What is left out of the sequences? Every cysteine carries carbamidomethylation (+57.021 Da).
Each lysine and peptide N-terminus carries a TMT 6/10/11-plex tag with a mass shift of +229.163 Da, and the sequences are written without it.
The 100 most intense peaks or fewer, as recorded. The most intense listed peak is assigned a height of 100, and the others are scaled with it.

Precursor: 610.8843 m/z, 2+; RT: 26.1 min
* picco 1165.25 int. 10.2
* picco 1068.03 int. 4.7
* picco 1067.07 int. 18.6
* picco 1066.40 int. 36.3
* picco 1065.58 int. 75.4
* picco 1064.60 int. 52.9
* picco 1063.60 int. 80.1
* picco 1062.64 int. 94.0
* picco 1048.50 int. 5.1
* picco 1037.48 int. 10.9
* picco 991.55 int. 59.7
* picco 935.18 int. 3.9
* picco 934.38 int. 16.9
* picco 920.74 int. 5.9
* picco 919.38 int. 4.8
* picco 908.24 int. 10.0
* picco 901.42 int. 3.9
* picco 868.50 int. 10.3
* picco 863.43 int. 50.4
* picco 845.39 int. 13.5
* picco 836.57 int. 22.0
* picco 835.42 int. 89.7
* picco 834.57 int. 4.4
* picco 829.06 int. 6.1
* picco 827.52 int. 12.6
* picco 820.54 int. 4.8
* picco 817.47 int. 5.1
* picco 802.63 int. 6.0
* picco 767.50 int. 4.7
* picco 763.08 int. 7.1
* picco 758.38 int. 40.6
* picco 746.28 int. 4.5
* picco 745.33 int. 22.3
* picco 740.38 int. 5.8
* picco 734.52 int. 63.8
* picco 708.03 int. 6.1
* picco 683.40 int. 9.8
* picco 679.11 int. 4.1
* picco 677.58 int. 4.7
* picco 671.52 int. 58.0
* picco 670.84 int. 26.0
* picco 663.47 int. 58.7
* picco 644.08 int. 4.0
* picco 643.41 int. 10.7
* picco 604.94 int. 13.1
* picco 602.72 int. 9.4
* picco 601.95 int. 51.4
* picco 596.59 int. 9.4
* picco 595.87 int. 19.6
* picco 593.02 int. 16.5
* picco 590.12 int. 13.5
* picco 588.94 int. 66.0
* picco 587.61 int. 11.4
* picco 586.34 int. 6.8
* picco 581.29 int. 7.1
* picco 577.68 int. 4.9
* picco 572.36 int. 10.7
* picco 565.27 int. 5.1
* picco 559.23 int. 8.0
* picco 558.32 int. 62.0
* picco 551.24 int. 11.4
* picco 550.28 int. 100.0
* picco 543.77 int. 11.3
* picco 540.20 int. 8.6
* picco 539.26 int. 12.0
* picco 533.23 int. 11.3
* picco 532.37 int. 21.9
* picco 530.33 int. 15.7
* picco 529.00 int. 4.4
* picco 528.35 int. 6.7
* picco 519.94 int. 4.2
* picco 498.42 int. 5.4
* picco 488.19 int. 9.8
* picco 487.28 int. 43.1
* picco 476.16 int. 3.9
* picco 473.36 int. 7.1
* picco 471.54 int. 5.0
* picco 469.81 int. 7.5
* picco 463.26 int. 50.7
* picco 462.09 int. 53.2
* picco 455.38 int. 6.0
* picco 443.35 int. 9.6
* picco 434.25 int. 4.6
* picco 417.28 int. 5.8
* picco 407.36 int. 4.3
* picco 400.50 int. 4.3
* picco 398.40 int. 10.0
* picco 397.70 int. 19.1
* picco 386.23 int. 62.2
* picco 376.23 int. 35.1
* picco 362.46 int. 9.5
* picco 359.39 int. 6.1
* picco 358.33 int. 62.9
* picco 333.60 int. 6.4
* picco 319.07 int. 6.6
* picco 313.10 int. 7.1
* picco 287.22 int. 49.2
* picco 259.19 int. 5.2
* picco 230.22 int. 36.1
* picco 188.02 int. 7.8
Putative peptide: GVTALSSK
Chance of being right: 99%
Competing matches: nothing close
Modifications: only the fixed ones
Molecular formula: C48[13C]8H99N11[15N]2O16
Calculated monoisotopic mass: 1219.7542 Da
Error: -0.1 ppm
Bonds covered: 7 of 7
Protein: AP-4 complex subunit epsilon-1 (Ap4e1, Q80V94)
Residues: 41-48
Organism: Mus musculus
Peak labels: {"259.19": "a_1", "287.22": "b_1", "358.33": "a_2 or y_1-H2O", "376.23": "y_1", "386.23": "b_2", "487.28": "b_3", "488.19": "b_3 iso1", "530.33": "a_4", "532.37": "y_3-H2O", "550.28": "y_3", "551.24": "y_3 iso1", "558.32": "b_4", "559.23": "b_4 iso1", "601.95": "parent-H2O++", "643.41": "a_5", "663.47": "y_4", "671.52": "b_5", "734.52": "y_5", "740.38": "b_6-H2O", "758.38": "b_6", "827.52": "b_7-H2O", "835.42": "y_6", "836.57": "y_6 iso1", "845.39": "b_7"}

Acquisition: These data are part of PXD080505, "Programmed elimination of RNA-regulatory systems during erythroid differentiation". Species in the dataset: Homo sapiens and Mus musculus. Sorted reticulocytes lysed in urea, reduced/alkylated, chloroform-methanol precipitated, Trypsin/LysC digested, TMT labeled, pooled, basic pH reversed-phase fractionated (12 fractions), nanoLC on Accucore C18, Orbitrap Lumos/Ascend with FAIMS in SPS-MS3 mode. Sample details: material: sorted blood reticulocytes; method: TMT multiplexed, SPS-MS3 with FAIMS; fraction: BPRP fraction 12. For digestion, trypsin was used. Fragmentation by CID. Fragments were measured at unit resolution, so match them within 0.5 m/z.